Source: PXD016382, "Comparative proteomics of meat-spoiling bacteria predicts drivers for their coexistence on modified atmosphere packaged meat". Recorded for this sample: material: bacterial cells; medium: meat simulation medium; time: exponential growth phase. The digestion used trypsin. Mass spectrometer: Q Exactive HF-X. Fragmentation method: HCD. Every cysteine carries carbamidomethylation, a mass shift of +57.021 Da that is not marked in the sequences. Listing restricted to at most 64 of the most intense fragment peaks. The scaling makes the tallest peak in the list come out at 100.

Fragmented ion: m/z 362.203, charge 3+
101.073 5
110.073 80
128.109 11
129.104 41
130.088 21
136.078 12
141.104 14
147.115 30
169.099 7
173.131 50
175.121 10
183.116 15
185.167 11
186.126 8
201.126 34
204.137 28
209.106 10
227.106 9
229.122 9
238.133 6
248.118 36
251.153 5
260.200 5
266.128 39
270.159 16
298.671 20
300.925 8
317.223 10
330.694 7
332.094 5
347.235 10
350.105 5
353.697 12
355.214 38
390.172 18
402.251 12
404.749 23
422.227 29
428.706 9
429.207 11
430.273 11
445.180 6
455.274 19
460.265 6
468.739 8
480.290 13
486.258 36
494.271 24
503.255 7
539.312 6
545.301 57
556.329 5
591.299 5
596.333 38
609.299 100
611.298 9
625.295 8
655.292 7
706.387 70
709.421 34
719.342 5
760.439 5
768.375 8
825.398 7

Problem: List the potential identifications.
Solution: LGAHPEYLGK
Confidence in the match: very high, 99%
Alternatives: n/a

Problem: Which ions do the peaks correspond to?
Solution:
| m/z | ion |
|---|---|
| 110.07 | imm H |
| 129.10 | y1-H2O |
| 130.09 | y1-NH3 |
| 136.08 | imm Y |
| 147.12 | y1 |
| 186.13 | y2-H2O |
| 204.14 | y2 |
| 266.13 | internal GAH |
| 317.22 | y3 |
| 353.70 | y6²⁺ |
| 390.17 | internal PEY |
| 422.23 | y7²⁺ |
| 480.29 | y4 |
| 486.26 | y9²⁺ |
| 503.26 | internal PEYL |
| 706.39 | y6 |
| 768.38 | b7 |

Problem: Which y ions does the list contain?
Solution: y1, y2, y3, y4, y6, y7 and y9.

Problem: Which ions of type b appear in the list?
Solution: b7.

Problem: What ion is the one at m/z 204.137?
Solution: The peak at m/z 204.137 comes from y2, that is, the last 2 residues (GK), charge 1+.